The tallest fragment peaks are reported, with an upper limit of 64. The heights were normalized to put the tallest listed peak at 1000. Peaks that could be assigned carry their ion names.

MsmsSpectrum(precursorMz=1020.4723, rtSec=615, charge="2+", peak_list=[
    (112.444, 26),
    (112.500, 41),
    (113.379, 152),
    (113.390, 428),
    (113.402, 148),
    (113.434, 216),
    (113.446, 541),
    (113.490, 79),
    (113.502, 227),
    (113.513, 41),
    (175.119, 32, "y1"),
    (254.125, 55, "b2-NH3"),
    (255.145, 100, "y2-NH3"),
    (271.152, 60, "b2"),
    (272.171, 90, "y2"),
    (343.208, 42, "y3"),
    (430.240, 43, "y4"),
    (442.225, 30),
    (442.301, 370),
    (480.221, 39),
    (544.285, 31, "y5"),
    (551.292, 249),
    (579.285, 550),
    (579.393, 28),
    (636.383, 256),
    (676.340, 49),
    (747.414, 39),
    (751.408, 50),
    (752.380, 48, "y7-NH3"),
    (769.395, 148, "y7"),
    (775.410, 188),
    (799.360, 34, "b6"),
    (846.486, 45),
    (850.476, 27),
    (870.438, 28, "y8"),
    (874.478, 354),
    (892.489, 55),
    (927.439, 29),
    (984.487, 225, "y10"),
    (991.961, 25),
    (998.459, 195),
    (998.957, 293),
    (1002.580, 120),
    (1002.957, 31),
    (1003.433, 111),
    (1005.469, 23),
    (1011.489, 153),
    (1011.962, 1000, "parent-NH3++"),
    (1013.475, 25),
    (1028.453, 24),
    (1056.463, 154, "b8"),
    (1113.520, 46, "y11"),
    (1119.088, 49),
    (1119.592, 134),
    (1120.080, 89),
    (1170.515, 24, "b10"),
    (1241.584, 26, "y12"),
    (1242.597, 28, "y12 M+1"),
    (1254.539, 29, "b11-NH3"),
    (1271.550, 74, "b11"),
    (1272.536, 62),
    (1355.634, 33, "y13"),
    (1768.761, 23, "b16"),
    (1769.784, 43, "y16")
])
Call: NRWNNNQEGGTPQNSAPR
Confidence: 99%
PTMs: none
Formula: C82H126N32O30
Theoretical neutral mass: 2038.9318 Da
Explained intensity: 30%
Backbone bonds with an ion: 12 of 17
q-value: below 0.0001
Protein match: Transcription termination factor Rho (rho, B2UQ10)
Protein's organism: Akkermansia muciniphila
Precursor neutral mass: 2038.930 Da
Stretches of unproven order: N1-R2, W3-N5, P12-Q13

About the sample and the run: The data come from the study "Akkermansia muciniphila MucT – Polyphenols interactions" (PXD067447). Material from Akkermansia muciniphila ATCC BAA-835 was analysed. Sample details: strain: MucT (ATCC BAA-835); material: cells; medium: basal medium; treatment: vehicle control; time: 21 h. Cleavage enzyme: trypsin. MS instrument: Orbitrap Exploris 480 | fragmentation: HCD.